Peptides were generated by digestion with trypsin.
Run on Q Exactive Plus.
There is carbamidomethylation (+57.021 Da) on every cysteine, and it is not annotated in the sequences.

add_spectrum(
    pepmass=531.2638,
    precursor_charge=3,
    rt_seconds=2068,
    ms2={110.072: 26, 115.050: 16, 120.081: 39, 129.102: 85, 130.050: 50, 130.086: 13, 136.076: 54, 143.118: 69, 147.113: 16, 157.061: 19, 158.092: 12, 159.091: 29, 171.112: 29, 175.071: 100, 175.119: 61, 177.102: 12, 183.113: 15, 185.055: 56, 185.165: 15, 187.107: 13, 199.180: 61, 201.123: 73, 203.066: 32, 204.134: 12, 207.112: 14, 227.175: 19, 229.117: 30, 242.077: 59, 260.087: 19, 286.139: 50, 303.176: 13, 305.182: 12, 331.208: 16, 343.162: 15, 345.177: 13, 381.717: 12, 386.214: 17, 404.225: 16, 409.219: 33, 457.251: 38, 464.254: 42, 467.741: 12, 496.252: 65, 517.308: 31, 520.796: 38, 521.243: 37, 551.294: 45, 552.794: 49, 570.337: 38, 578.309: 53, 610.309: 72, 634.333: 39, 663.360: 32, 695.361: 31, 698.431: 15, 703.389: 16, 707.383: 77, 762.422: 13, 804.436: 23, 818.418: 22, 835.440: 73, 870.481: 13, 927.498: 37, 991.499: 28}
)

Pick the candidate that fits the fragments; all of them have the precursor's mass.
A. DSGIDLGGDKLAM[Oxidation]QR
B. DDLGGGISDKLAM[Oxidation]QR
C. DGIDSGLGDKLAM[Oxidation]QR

A, which is DSGIDLGGDKLAM[Oxidation]QR. Matched b and y fragment ions: 13 for A, 6 for B and 9 for C.

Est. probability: 99%
Fragment matches: 158.092 is y1-17; 175.071 is a2; 175.119 is y1; 185.055 is b2-18; 203.066 is b2; 242.077 is b3-18; 260.087 is b3; 286.139 is internal-GID; 303.176 is y2; 343.162 is internal-DLGG; 381.717 is y6^2; 386.214 is y3-64; 457.251 is y4-64; 464.254 is y9-64^2; 467.741 is y8^2; 496.252 is y9^2; 520.796 is y10-64^2; 552.794 is y10^2; 570.337 is y5-64; 578.309 is y11-64^2; 610.309 is y11^2; 634.333 is y5; 663.360 is y13-64^2; 695.361 is y13^2; 698.431 is y6-64; 762.422 is y6; 870.481 is y8-64; 927.498 is y9-64; 991.499 is y9